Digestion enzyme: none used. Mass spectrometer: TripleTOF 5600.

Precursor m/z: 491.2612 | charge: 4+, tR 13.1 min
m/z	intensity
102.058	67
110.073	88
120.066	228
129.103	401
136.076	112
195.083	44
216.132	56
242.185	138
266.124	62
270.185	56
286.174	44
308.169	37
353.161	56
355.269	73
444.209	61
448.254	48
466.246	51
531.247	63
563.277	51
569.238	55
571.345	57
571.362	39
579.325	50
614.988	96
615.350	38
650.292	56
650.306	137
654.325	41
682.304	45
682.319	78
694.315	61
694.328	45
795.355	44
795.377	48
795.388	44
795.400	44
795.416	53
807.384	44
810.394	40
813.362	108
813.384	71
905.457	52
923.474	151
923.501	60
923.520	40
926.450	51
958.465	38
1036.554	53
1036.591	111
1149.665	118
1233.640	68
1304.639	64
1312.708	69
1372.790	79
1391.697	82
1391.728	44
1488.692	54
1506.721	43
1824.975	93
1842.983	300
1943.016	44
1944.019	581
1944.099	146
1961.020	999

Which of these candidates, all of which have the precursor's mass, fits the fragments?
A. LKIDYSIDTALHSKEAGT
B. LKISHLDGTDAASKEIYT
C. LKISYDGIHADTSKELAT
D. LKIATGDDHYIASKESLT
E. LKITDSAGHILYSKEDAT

E, peptide LKITDSAGHILYSKEDAT. Ion types: b and y; matched: 5 for A, 5 for B, 5 for C, 5 for D and 18 for E.

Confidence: 0.99
Peak labels: 1842.983 -> b17, 120.066 -> y1, 242.185 -> b2, 650.306 -> y6, 1149.665 -> b11, 136.076 -> immonium Y, 1036.591 -> b10, 813.362 -> y7, 614.988 -> b17+++, 1824.975 -> b17-H2O, 110.073 -> immonium H, 1391.697 -> y13, 355.269 -> b3, 1312.708 -> b12, 1304.639 -> y12, 266.124 -> internal AGH, 444.209 -> internal KEDA, 923.501 -> b9, 571.345 -> b5, 1488.692 -> y14-H2O, 926.450 -> y8, 563.277 -> y5, 795.377 -> y15-H2O++, 286.174 -> b5++, 795.355 -> y7-H2O, 1506.721 -> y14